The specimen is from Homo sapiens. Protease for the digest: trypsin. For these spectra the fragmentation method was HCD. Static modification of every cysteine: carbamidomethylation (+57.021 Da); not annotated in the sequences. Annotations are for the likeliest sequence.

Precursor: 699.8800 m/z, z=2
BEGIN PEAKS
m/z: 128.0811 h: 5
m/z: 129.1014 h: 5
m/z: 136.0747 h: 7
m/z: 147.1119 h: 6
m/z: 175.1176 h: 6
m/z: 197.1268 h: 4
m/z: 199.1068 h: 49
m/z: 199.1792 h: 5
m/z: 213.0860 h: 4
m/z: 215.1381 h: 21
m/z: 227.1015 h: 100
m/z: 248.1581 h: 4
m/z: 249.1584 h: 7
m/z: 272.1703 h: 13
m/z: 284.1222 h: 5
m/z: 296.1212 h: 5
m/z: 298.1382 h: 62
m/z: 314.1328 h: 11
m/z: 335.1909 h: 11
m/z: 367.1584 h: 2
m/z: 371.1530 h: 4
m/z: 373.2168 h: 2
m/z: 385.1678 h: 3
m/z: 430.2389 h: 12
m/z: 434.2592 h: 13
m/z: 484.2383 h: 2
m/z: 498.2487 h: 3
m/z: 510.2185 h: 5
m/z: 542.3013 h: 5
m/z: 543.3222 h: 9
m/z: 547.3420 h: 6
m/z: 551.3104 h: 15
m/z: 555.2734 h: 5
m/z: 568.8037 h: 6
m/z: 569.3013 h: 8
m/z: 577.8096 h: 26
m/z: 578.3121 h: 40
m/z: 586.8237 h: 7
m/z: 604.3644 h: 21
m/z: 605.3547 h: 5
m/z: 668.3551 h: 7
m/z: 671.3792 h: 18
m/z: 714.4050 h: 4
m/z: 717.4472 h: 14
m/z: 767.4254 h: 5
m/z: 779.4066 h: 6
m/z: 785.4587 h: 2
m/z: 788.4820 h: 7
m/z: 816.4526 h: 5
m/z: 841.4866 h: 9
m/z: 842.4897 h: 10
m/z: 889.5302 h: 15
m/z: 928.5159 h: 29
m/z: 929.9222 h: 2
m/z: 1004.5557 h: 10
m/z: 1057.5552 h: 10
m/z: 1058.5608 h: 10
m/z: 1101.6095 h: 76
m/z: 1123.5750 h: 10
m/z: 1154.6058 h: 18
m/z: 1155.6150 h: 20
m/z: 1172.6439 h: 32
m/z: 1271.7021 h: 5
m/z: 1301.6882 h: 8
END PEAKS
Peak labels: y1-18 at 129.10 | y1 at 147.11 | a2 at 199.11 | int(PD) at 213.09 | b2 at 227.10 | y2 at 248.16 | int(APD) at 284.12 | int(PDT-18) at 296.12 | b3 at 298.14 | int(PDT) at 314.13 | y3 at 335.19 | int(APDT) at 385.17 | y4 at 434.26 | b5 at 510.22 | y11-18^2 at 542.30 | y5 at 547.34 | y11^2 at 551.31 | int(PDTALG) at 555.27 | y12-17^2 at 578.31 | y12^2 at 586.82 | y6 at 604.36 | y7 at 717.45 | y8 at 788.48 | y9 at 889.53 | y10 at 1004.56 | y11 at 1101.61 | y12-17 at 1155.62 | y12 at 1172.64 | y13 at 1301.69
Candidates:
  PEAPDTALGIVSTK (90%)
Modifications: none
Precursor error: +3.7 ppm
Share of listed intensity explained: 65%
Cleavages seen: 13 of 13
Protein: Immunoglobulin superfamily member 8 (IGSF8, Q969P0)
Location: 69-82
Protein's organism: Homo sapiens
Residues whose order the peaks leave open: none
Looks chimeric with: ELPESGIQLGTPR, charge 2, m/z 698.87; its peaks: y1 at 175.12 | y2 at 272.17 | y3 at 373.22 | y4 at 430.24 | y5 at 543.32 | y6 at 671.38 | y8 at 841.49 | y9 at 928.52 | y10 at 1057.56 | y11 at 1154.61